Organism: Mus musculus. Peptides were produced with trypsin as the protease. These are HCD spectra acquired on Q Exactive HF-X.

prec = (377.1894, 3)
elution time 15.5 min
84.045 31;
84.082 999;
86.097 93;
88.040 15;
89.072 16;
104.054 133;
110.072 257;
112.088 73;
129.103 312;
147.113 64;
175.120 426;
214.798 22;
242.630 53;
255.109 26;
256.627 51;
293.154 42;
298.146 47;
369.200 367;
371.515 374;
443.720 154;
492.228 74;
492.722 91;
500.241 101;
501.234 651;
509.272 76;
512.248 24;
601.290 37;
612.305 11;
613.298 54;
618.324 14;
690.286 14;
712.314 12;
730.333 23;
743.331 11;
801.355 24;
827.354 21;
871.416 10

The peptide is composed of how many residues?
The peptide is 9 residues long.

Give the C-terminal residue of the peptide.
The residue is arginine (R).

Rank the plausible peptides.
* KDRETMGHR | 99%

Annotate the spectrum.
84.045 = imm(E-H2O), 84.082 = imm(K-NH3), 88.040 = imm(D), 104.054 = imm(M), 110.072 = imm(H), 112.088 = imm(R-NH3), 175.120 = y1, 256.627 = b4-NH3²⁺, 369.200 = y3, 371.515 = parent-NH3³⁺, 443.720 = y7²⁺, 492.228 = y8-H2O²⁺, 492.722 = y8-NH3²⁺, 500.241 = y4, 501.234 = y8²⁺, 512.248 = b4-NH3, 601.290 = y5, 613.298 = b5-NH3, 730.333 = y6, 801.355 = b7-NH3